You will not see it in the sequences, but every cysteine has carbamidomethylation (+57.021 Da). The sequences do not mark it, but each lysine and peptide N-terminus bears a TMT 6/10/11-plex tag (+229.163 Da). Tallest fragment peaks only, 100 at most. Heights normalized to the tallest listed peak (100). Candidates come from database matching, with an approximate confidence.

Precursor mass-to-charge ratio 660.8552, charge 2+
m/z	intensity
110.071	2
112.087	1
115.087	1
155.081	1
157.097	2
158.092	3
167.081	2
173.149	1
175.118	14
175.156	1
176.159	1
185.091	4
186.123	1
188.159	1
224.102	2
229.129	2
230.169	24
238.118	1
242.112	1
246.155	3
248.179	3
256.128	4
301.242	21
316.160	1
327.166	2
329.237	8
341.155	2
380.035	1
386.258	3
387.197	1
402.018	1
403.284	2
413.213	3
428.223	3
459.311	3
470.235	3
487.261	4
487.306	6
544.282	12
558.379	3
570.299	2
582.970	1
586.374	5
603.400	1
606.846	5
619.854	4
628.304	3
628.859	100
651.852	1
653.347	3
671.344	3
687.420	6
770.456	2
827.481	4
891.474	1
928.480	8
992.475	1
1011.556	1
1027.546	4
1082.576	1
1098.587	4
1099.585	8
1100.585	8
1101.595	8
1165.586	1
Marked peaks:
ion	m/z
y1+ +R	175.118
y2+ +A	246.155
y5+ +GPS	487.261
y10+	992.475
b1+ +V	329.237
b2+ +G	386.258
b3+ +T	487.306
b4+ +V	586.374
b5+ +T	687.420
b7+ +M(ox)G	891.474
y1-NH3+	158.092
y2-NH3+	229.129
y3-NH3+	316.160
y4-NH3+	413.213
y5-NH3+	470.235
y6-CH4SO+	570.299
y7-CH4SO+	671.344
y10-CH4SO+	928.480
b6-CH4SO+	770.456
b7-CH4SO+	827.481
a1+	301.242
a3+	459.311
a4+	558.379
p-CH4SO++	628.859
p-H2O++	651.852
internal-GPS-H2O	224.102
internal-PSA-H2O	238.118
internal-GPS	242.112
internal-PSA	256.128
imm. R-NH3	112.087
cleaved tag	230.169
Best hit: VGTVTM(ox)GPSAR - 0.99
Calculated mass: 1319.7070 Da
Error: -8.5 ppm
Order not shown by the fragments: P8-S9

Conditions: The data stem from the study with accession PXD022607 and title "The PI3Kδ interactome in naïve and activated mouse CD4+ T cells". Taxon: Mus musculus. Streptavidin pull-down of p110δ-AviTag or control from lysates; in-gel trypsin digestion; TMT10plex labelling; high-pH reversed-phase fractionation; nLC-MS/MS on Q Exactive Plus with HCD. Sample details: material: CD4+ T cell blasts; extract: streptavidin affinity purification; mixed: p110δ-AviTag vs control pull-down, unstimulated vs TCR-stimulated. Proteins were subjected to digestion with trypsin. The instrument in this experiment was Q Exactive Plus; ions were fragmented by HCD.